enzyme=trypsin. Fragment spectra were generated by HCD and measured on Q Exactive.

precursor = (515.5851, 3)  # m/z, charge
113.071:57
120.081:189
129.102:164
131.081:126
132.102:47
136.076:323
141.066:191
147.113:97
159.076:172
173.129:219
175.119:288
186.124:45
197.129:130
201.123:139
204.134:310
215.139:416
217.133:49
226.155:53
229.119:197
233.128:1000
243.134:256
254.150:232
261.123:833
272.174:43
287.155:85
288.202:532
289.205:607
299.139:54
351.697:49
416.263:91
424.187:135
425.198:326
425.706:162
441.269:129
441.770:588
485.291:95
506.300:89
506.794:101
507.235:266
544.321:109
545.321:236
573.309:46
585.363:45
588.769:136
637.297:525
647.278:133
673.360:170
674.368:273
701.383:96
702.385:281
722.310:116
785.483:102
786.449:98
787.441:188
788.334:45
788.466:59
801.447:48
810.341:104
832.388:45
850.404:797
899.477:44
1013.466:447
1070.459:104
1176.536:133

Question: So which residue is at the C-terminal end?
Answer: K = lysine.

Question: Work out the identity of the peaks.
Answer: 147.113 = y(1), 204.134 = y(2), 850.404 = y(7), 425.706 = y(7)(2+), 1013.466 = y(8), 507.235 = y(8)(2+), 1176.536 = y(9), 588.769 = y(9)(2+), 637.297 = y(10)(2+), 425.198 = y(10)(3+), 159.076 = b(2), 129.102 = y(1)-H2O, 186.124 = y(2)-H2O, 832.388 = y(7)-H2O, 141.066 = b(2)-H2O, 254.150 = b(3)-H2O, 131.081 = a(2), 424.187 = internal PYY, 647.278 = internal PYRDD, 136.076 = imm(Y)

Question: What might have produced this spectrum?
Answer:
1) GTLPYYPYRDDGK (prob. 0.99)